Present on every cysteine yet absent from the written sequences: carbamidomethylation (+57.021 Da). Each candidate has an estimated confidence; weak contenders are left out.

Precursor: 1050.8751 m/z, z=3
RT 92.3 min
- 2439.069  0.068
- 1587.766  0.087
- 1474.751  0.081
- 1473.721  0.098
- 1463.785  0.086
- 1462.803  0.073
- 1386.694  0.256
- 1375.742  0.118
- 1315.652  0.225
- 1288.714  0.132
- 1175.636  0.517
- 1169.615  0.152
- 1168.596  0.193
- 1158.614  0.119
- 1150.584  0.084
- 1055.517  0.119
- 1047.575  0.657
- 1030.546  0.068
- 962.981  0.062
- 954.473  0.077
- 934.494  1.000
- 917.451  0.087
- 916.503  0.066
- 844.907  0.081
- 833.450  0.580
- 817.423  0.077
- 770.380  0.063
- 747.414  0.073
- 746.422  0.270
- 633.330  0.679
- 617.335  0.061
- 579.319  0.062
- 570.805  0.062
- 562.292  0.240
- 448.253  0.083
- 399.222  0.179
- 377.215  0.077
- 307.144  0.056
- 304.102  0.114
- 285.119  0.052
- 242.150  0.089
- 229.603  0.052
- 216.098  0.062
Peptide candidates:
  LDK[Acetyl]FAAEHTIFASNTSSLQITSIANATTR: almost certain, 99%
Modifications: acetylation on K3
Bonds covered: 22 of 28
Source protein: Hydroxyacyl-coenzyme A dehydrogenase, mitochondrial (HADH, Q16836)
Protein positions: 134-162
Neutral mass: 3149.603 Da
Order not shown by the fragments: L1-K3, F4-A5, A6-E7, T27-R29
Marked peaks:
internal-NT	216.098
internal-LQ	242.150
y3	377.215
b3	399.222
y4	448.253
y5	562.292
y11-H2O++	579.319
b5	617.335
y6	633.330
y7	746.422
b7	817.423
y8	833.450
b15++	844.907
y9-H2O	916.503
y9-NH3	917.451
y9	934.494
b8	954.473
y10-NH3	1030.546
y10	1047.575
b9	1055.517
b10-H2O	1150.584
y11-NH3	1158.614
b10	1168.596
y11	1175.636
y12	1288.714
b11	1315.652
y13	1375.742
b12	1386.694
y14	1462.803
b13	1473.721
b14	1587.766

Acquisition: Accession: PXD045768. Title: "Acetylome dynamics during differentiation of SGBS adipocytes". Organism of origin: Homo sapiens. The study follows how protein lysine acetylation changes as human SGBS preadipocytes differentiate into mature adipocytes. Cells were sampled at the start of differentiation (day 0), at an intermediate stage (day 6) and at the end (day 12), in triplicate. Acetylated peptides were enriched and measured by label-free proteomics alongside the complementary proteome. Conditions of this sample: strain: SGBS; material: differentiating adipocytes (cells); treatment: adipogenic differentiation; extract: acetyl-lysine immunoaffinity enriched peptides. Cleaved with trypsin. Instrument used: Q Exactive HF.